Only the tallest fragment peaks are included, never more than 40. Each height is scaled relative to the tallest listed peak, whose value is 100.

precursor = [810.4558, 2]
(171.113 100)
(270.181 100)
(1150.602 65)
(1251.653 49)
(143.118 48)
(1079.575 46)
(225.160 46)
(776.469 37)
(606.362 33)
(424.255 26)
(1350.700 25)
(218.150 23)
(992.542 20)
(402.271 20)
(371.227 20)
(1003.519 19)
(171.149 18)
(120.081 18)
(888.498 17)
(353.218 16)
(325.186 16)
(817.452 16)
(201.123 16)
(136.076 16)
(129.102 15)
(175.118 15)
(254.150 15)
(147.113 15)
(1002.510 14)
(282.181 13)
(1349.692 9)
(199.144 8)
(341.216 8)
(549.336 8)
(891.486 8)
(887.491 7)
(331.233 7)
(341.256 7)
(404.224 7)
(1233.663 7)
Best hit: VAVVTASTDGIGFAIAK [99%]
Mods: none | Theoretical neutral mass: 1618.8930 Da | Mass error: +2.5 ppm | Explained intensity: 72% | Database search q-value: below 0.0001 | Protein's organism: Drosophila melanogaster | Measured neutral mass: 1618.897 Da | Order taken from the database: V1-A2, G10-I11
Assigned peaks:
  147.113 y1
  218.150 y2
  331.233 y3
  402.271 y4
  549.336 y5
  606.362 y6
  776.469 y8
  891.486 y9
  992.542 y10
  1079.575 y11
  1150.602 y12
  1251.653 y13
  1350.700 y14
  171.113 b2
  270.181 b3
  129.102 y1-H2O
  201.123 y2-NH3
  1233.663 y13-H2O
  143.118 a2
  171.149 int(VV-CO)
  199.144 int(VV)
  371.227 int(AVVT)
  120.081 imm F

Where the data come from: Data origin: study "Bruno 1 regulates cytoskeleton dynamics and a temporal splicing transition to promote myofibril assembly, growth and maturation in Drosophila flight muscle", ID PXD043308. Sample organism: Drosophila melanogaster. Proteolysis: trypsin. Fragmentation was carried out by HCD, with Q Exactive HF as the instrument.